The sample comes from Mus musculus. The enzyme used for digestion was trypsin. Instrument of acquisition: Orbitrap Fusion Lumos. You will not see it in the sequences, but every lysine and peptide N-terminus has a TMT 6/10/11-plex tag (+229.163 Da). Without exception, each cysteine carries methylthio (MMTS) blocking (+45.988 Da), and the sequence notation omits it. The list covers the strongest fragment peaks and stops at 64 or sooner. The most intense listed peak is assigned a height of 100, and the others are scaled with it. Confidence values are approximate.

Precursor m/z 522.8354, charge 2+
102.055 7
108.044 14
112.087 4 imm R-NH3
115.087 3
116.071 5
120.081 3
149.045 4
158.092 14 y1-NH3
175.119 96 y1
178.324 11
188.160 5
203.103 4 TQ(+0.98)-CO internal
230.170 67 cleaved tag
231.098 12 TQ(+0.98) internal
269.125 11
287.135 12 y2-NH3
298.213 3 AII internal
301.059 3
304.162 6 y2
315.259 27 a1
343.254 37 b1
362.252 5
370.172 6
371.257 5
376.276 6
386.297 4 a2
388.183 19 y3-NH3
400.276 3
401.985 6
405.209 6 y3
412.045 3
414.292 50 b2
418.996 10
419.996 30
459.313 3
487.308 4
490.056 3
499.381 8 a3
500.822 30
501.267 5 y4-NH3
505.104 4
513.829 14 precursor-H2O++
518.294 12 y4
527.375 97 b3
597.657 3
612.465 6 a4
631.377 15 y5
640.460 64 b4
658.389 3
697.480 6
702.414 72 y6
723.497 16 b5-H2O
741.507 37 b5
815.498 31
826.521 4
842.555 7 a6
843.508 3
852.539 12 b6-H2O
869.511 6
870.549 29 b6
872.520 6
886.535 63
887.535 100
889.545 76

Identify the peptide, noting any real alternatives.
IAIITQ(+0.98)R
Match probability: 99%

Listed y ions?
y1, y2, y3, y4, y5 and y6.